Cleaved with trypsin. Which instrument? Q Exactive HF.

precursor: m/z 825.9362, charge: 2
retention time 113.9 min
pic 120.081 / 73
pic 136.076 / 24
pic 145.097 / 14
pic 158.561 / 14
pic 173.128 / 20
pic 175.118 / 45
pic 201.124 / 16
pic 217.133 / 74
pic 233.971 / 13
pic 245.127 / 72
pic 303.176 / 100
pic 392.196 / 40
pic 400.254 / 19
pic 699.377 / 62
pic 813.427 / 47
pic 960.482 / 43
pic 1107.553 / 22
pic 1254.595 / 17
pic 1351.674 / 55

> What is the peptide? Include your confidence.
{"ISVPFFFNPALDQR": 0.99}

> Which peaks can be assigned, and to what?
175.118 (y1+); 303.176 (y2+); 699.377 (y6+); 813.427 (y7+); 960.482 (y8+); 1107.553 (y9+); 1351.674 (y11+); 201.124 (b2+); 173.128 (a2+); 217.133 (internal PF-CO); 245.127 (internal PF); 392.196 (internal PFF); 120.081 (F immonium)

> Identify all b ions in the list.
b2.

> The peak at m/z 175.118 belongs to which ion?
It is y1+ at m/z 175.118: the last residue (R), charge 1+.

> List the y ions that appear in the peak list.
y1, y2, y6, y7, y8, y9 and y11.